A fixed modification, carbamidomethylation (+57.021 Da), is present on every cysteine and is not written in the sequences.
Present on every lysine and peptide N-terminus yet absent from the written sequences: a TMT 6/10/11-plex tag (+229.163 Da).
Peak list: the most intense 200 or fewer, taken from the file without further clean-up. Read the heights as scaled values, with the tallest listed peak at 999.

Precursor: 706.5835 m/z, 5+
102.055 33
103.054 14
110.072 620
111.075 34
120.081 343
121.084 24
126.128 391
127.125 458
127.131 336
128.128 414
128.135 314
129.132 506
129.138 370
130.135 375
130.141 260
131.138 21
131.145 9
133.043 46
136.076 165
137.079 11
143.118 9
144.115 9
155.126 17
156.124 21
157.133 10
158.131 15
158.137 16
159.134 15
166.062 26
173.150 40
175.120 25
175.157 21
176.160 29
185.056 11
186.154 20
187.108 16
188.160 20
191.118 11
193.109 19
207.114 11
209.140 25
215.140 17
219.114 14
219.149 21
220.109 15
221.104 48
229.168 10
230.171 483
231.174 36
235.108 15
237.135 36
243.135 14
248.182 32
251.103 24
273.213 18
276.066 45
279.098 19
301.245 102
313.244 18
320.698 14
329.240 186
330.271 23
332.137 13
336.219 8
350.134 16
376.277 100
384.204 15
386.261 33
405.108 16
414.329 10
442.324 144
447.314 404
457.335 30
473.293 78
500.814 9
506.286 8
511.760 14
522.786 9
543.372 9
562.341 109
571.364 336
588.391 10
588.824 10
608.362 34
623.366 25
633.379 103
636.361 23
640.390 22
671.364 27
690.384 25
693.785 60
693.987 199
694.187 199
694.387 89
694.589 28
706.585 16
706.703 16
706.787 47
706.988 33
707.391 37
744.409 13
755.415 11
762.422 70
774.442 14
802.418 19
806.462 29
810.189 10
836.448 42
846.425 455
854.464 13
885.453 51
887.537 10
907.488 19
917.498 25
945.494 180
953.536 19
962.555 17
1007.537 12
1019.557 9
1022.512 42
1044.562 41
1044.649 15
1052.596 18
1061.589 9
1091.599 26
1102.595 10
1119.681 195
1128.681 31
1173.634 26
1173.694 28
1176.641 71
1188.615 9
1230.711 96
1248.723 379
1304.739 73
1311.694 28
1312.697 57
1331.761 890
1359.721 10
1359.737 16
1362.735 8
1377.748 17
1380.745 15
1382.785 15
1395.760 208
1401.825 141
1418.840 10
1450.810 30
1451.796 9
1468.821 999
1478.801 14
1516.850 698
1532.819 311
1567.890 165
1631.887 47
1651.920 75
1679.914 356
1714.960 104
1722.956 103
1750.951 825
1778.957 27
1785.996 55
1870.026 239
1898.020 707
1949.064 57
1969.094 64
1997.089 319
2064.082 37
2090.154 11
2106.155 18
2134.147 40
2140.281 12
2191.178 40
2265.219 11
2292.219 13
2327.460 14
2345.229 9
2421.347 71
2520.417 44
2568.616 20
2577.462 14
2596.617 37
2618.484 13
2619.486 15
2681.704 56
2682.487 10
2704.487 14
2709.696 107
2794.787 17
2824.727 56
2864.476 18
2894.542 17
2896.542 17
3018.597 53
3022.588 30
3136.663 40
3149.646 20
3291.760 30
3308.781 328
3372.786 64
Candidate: VIECDVVKDYAFVHM(+15.99)EKEADAK (0.99)
Modified residues: oxidation on M15; Monoisotopic mass: 3527.8816 Da; Intensity explained: 86%; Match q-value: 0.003; Species: Homo sapiens; Precursor neutral mass: 3527.881 Da; Order not fixed by the main ion series: C4-D5
Fragment ions: [(376.277, "y1 +K"), (447.314, "y2 +A"), (562.341, "y3 +D"), (633.379, "y4 +A"), (762.422, "y5 +E"), (1119.681, "y6 +K"), (1248.723, "y7 +E"), (1395.760, "y8 +M(+15.99)"), (1532.819, "y9 +H"), (1631.887, "y10 +V"), (1778.957, "y11 +F"), (329.240, "b1 +V"), (442.324, "b2 +I"), (571.364, "b3 +E"), (846.425, "b5 +CD"), (945.494, "b6 +V"), (1044.562, "b7 +V"), (1401.825, "b8 +K"), (1516.850, "b9 +D"), (1679.914, "b10 +Y"), (1750.951, "b11 +A"), (1898.020, "b12 +F"), (1997.089, "b13 +V"), (2134.147, "b14 +H"), (2896.542, "b18"), (744.409, "y5-18"), (1230.711, "y7-18"), (1331.761, "y8-64"), (1377.748, "y8-18"), (1468.821, "y9-64"), (1567.890, "y10-64"), (1714.960, "y11-64"), (1785.996, "y12-64"), (1949.064, "y13-64"), (2064.082, "y14-64"), (2421.347, "y15-64"), (2520.417, "y16-64"), (2619.486, "y17-64"), (2894.542, "y19-64"), (3136.663, "y21-64"), (3018.597, "b20-64"), (301.245, "a1"), (414.329, "a2"), (543.372, "a3"), (917.498, "a6"), (1651.920, "a10"), (1722.956, "a11"), (1870.026, "a12"), (1969.094, "a13"), (2106.155, "a14"), (693.785, "parent-64^5"), (706.585, "parent^5"), (191.118, "internal AF-28"), (207.114, "internal YA-28"), (209.140, "internal VH-28"), (215.140, "internal IE-28"), (219.114, "internal AF"), (235.108, "internal YA"), (237.135, "internal VH"), (243.135, "internal IE"), (251.103, "internal DY-28"), (276.066, "internal CD"), (279.098, "internal DY"), (350.134, "internal DYA"), (384.204, "internal FVH"), (405.108, "internal ECD"), (457.335, "internal VK"), (473.293, "internal KD"), (636.361, "internal KDY"), (707.391, "internal KDYA"), (102.055, "Imm-E"), (110.072, "Imm-H"), (120.081, "Imm-F"), (133.043, "Imm-C(cam)"), (136.076, "Imm-Y"), (230.171, "intact tag"), (126.128, "tag reporter"), (127.125, "tag reporter"), (127.131, "tag reporter"), (128.128, "tag reporter"), (128.135, "tag reporter"), (129.132, "tag reporter"), (129.138, "tag reporter"), (130.135, "tag reporter"), (130.141, "tag reporter"), (131.138, "tag reporter"), (131.145, "tag reporter"), (111.075, "Imm-H isotope"), (121.084, "Imm-F isotope"), (137.079, "Imm-Y isotope"), (231.174, "intact tag isotope"), (693.987, "parent-64^5 isotope"), (694.187, "parent-64^5 2nd isotope"), (694.387, "parent-64^5 3rd isotope"), (706.787, "parent^5 isotope"), (706.988, "parent^5 2nd isotope")]

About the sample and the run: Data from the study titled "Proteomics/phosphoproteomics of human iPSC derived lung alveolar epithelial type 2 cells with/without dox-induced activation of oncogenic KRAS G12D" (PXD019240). The sample originates from Homo sapiens. Recorded for this sample: strain: iPSC line with NKX2-1 GFP and SFTPC tdTomato reporters; material: iPSC-derived alveolar epithelial type 2 cells; genotype: doxycycline-inducible KRAS G12D in AAVS1; extract: whole proteome; tmt mix: doxycycline vs vehicle. Peptides were produced with trypsin as the protease. MS instrument: Q Exactive HF-X. Fragment m/z values are singly charged equivalents where a charge could be assigned, and as recorded otherwise.